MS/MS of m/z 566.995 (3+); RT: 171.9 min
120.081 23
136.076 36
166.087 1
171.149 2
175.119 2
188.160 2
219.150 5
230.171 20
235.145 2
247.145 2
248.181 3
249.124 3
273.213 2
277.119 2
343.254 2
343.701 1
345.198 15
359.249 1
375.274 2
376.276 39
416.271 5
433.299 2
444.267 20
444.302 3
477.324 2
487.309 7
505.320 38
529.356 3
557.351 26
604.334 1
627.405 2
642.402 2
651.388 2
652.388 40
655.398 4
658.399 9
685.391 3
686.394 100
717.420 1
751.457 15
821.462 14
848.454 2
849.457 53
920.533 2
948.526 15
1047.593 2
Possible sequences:
1. (+229.16)-DVLEYVVFEK(+229.16) 99%
Mods: a TMT 6/10/11-plex tag on the N-terminus and a TMT 6/10/11-plex tag on K10 | Elemental formula: C75[13C]8H129N13[15N]2O22 | Explained intensity: 92% | Bonds covered: 9 of 9 | Protein match: Large ribosomal subunit protein mL45 (MRPL45, Q9BRJ2) | Position in protein: 241-250 | Measured neutral mass: 1697.963 Da | Residues the ladder does not order: none
Marked peaks:
376.276  y1
505.320  y2
652.388  y3
751.457  y4
345.198  b1
444.267  b2
557.351  b3
686.394  b4
849.457  b5
948.526  b6
1047.593  b7
359.249  y1-NH3
487.309  y2-H2O
416.271  a2
529.356  a3
658.399  a4
821.462  a5
920.533  a6
219.150  int(VF-CO)
247.145  int(VF)
249.124  int(FE-CO)
277.119  int(FE)
120.081  imm(F)
136.076  imm(Y)
230.171  intact tag

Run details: Sample source (organism): Homo sapiens. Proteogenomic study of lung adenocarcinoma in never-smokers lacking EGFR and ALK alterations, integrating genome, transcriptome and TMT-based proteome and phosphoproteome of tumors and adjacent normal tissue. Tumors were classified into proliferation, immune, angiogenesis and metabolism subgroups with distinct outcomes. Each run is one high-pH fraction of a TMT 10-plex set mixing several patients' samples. Experimental condition: material: lung tissue; clinical group: never-smoker lung adenocarcinoma without EGFR or ALK alteration; extract: tryptic peptides, high-pH reversed-phase fraction, global proteome; fraction: 21. The protease used was trypsin. The spectra come from Q Exactive, and fragmentation was by HCD.